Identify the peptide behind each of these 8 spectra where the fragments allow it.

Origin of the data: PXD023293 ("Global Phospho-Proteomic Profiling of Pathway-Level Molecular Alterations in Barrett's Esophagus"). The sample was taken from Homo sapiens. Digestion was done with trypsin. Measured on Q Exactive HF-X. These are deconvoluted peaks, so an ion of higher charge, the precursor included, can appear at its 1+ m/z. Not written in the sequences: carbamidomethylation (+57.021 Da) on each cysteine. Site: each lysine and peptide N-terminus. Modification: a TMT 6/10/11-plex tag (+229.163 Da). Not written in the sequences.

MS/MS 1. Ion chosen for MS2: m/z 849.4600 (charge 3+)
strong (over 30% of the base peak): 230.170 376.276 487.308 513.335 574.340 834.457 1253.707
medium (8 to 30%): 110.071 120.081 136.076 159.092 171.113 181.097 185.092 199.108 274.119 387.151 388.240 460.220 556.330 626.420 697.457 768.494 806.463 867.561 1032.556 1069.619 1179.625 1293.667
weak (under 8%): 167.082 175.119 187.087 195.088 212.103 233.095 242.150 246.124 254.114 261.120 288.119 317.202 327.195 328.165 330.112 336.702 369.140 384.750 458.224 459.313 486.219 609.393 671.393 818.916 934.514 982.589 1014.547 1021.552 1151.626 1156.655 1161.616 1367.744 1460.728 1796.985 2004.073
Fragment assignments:
y1 +K: 376.276
y2 +H: 513.335
y3 +L: 626.420
y4 +A: 697.457
y5 +A: 768.494
y5++: 384.750
y6 +V: 867.561
y7 +D: 982.589
y8 +S: 1069.619
y9 +S: 1156.655
y10 +P: 1253.707
y11 +N: 1367.744
b1 +S: 317.202
b2 +A: 388.240
b3 +V: 487.308
b4 +S: 574.340
b5 +P: 671.393
b6 +Y: 834.457
b8 +PT: 1032.556
b9 +F: 1179.625
b10 +N: 1293.667
y3-NH3: 609.393
b4-H2O: 556.330
b8-H2O: 1014.547
b9-H2O: 1161.616
b12-NH3: 1460.728
a3: 459.313
a6: 806.463
a9: 1151.626
internal SP-H2O: 167.082
internal AV: 171.113
internal PT-H2O: 181.097
internal SP: 185.092
internal PT: 199.108
internal NP: 212.103
internal VAA: 242.150
internal PSSD: 387.151
internal PTFN: 460.220
internal PSSDV: 486.219
imm H: 110.071
imm F: 120.081
imm Y: 136.076
whole tag: 230.170
Proposed sequence: SAVSPYPTFNPSSDVAALHK
Est. probability: 0.99

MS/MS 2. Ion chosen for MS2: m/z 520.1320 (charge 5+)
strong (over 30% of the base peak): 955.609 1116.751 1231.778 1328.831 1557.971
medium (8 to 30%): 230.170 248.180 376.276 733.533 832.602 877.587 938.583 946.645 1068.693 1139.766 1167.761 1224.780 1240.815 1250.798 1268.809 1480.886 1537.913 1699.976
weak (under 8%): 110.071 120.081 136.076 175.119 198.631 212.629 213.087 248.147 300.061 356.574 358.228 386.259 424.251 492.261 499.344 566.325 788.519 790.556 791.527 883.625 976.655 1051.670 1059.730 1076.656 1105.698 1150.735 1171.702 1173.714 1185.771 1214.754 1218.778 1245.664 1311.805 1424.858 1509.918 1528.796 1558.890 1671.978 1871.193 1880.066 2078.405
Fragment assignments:
y1 +K: 376.276
y2 +K: 733.533
y3 +V: 832.602
y4 +N: 946.645
y5 +L: 1059.730
y6 +G: 1116.751
y7 +N[Deamidated]: 1231.778
y8 +P: 1328.831
b4: 955.609
b5 +I: 1068.693
b6 +V: 1167.761
b7 +T: 1268.809
b9 +PN[Deamidated]: 1480.886
b10 +G: 1537.913
y7-NH3: 1214.754
y8-NH3: 1311.805
b4-NH3: 938.583
b5-NH3: 1051.670
b6-NH3: 1150.735
b7-H2O: 1250.798
a6: 1139.766
a7: 1240.815
a10: 1509.918
internal PD: 213.087
whole tag: 230.170
Proposed sequence: RKPDIVTPN[Deamidated]GLNVKK
Est. probability: 0.98

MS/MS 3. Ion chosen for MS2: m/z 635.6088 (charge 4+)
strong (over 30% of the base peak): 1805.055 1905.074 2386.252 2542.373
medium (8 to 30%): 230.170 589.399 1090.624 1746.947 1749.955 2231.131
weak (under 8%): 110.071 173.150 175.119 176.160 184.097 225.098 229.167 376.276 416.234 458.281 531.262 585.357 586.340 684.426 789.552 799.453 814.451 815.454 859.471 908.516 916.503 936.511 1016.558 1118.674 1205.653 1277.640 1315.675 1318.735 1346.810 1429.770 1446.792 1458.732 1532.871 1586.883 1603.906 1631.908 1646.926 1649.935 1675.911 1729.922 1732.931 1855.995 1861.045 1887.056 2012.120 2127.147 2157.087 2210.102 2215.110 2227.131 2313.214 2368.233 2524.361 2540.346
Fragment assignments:
y1 +K: 376.276
y8: 1346.810
y10 +AD: 1532.871
y11 +A: 1603.906
y13 +N[Deamidated]H: 1855.995
b4: 585.357
b5 +V: 684.426
b6 +N[Deamidated]: 799.453
b7 +H: 936.511
y11-NH3: 1586.883
a7: 908.516
imm H: 110.071
whole tag: 230.170
Proposed sequence: LGQGVN[Deamidated]HAADQAGKEVEK
Est. probability: 0.80

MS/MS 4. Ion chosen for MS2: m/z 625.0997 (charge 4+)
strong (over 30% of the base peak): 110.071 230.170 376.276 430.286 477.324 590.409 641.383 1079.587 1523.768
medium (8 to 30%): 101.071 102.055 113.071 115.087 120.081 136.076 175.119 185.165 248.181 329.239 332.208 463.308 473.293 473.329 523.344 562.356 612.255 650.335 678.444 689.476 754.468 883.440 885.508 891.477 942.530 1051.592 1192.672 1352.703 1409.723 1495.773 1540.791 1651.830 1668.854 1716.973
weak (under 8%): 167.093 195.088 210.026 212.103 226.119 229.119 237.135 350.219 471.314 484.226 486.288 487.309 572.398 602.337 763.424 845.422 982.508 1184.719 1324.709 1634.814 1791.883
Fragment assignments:
y1 +K: 376.276
y2 +T: 477.324
y3 +L: 590.409
y4 +V: 689.476
b1 +V: 329.239
b2 +T: 430.286
b4 +PN: 641.383
b5 +L: 754.468
b6 +M: 885.508
b7 +G: 942.530
b8 +H: 1079.587
b9 +L: 1192.672
b10 +C: 1352.703
b11 +G: 1409.723
y3-H2O: 572.398
b13-H2O: 1634.814
b14-NH3: 1791.883
a8: 1051.592
a10: 1324.709
internal GH-CO: 167.093
internal GH: 195.088
internal PN: 212.103
imm Q: 101.071
imm H: 110.071
whole tag: 230.170
Proposed sequence: VTPNLMGHLCGN[Deamidated]QRVLTK
Est. probability: 0.45
Competing matches: VTPNLMGHLCGNQ[Deamidated]RVLTK - 0.45

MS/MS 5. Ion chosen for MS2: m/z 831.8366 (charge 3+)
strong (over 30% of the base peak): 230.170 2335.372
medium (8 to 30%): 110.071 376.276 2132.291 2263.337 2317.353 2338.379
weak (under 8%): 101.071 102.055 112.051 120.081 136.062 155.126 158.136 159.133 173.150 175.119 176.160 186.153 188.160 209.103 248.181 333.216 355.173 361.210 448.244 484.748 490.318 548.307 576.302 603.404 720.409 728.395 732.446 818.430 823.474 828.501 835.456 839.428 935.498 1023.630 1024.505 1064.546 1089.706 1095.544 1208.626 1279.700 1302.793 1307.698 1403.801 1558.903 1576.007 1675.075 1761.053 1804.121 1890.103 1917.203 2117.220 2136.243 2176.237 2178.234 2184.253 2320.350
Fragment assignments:
y1 +K: 376.276
y2 +N: 490.318
y3 +L: 603.404
y4 +E: 732.446
y5 +K: 1089.706
y7 +KE: 1576.007
y8 +V: 1675.075
y9 +E: 1804.121
y10 +L: 1917.203
y12 +SQ: 2132.291
b1 +M: 361.210
b2 +S: 448.244
b3 +Q: 576.302
b5 +LE: 818.430
b8 +VKE: 1403.801
b9 +K: 1761.053
b10 +E: 1890.103
b12 +LN: 2117.220
a1: 333.216
a3: 548.307
imm Q: 101.071
imm E: 102.055
whole tag: 230.170
Proposed sequence: MSQLEVKEKELNK via the M+1 peak
Est. probability: 0.99

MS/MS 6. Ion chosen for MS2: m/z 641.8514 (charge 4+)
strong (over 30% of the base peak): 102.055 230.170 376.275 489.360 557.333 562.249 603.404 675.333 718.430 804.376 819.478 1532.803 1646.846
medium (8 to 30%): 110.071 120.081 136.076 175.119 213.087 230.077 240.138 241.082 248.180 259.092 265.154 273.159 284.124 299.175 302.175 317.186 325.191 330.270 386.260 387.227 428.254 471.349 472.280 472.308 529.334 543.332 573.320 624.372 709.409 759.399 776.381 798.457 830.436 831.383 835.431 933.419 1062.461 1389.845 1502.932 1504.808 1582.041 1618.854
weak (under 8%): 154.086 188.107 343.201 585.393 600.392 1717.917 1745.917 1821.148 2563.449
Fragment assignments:
y1 +K: 376.275
y2 +L: 489.360
y3 +N: 603.404
y4 +N[Deamidated]: 718.430
y5 +T: 819.478
y8 +KNV: 1389.845
y9 +L: 1502.932
b3 +CGD: 562.249
b4 +L: 675.333
b5 +E: 804.376
b6 +E: 933.419
b7 +E: 1062.461
b9 +LK: 1532.803
b10 +N: 1646.846
b11 +V: 1745.917
y2-H2O: 471.349
y3-H2O: 585.393
a5: 776.381
a9: 1504.808
a10: 1618.854
a11: 1717.917
internal N[Deamidated]N: 230.077
internal EE-H2O: 241.082
internal EE: 259.092
internal KN: 472.308
internal ELK: 600.392
imm E: 102.055
whole tag: 230.170
Proposed sequence: CGDLEEELKNVTN[Deamidated]NLK
Est. probability: 0.98

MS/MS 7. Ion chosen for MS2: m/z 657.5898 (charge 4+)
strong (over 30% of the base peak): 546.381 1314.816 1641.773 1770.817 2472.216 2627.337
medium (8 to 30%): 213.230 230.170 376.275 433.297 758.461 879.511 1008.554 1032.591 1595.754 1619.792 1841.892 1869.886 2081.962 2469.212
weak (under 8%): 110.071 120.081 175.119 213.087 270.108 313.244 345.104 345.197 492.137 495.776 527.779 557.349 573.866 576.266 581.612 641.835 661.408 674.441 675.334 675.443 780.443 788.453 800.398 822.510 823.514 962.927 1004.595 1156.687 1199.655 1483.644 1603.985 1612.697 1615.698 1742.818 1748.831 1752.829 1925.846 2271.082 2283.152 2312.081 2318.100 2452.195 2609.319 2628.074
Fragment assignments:
y1 +K: 376.275
y3 +GI: 546.381
y4 +D: 661.408
y5 +P: 758.461
y7 +E[Cation:Na]V: 1008.554
y12: 1595.754
y16: 2283.152
b1 +D: 345.197
b3 +CA: 576.266
b4 +V: 675.334
b5 +K: 1032.591
b10: 1619.792
b11 +E[Cation:Na]: 1770.817
b12 +V: 1869.886
b14 +PD: 2081.962
y7-H2O++: 495.776
a5: 1004.595
a11: 1742.818
a12: 1841.892
precursor: 2627.337
internal PDG: 270.108
whole tag: 230.170
Proposed sequence: DCAVKPCQSDEVPDGIK with a sodium ion in place of a proton (+21.982 Da); the site is not settled
Est. probability: 0.90

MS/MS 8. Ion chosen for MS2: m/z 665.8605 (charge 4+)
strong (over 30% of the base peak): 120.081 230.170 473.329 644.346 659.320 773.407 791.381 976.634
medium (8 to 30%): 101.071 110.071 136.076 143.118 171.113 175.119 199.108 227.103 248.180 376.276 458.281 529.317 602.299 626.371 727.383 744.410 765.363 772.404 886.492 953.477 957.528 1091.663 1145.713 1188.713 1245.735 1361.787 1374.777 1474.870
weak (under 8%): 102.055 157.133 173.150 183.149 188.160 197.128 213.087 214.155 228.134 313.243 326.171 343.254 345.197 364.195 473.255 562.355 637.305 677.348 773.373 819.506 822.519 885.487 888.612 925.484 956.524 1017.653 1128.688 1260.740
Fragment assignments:
y1 +K: 376.276
y2 +W: 562.355
y4 +GK: 976.634
y5 +N[Deamidated]: 1091.663
y6 +P: 1188.713
y7 +G: 1245.735
y8 +E: 1374.777
b1 +L: 343.254
b2 +D: 458.281
b3 +A: 529.317
b4 +D: 644.346
b5 +M[Oxidation]: 791.381
b5-CH4SO: 727.383
b5-H2O: 773.373
b7-CH4SO: 953.477
internal PEV: 326.171
imm E: 102.055
whole tag: 230.170
Proposed sequence: LDADM[Oxidation]PEVAVEGPN[Deamidated]GKWK
Est. probability: 0.99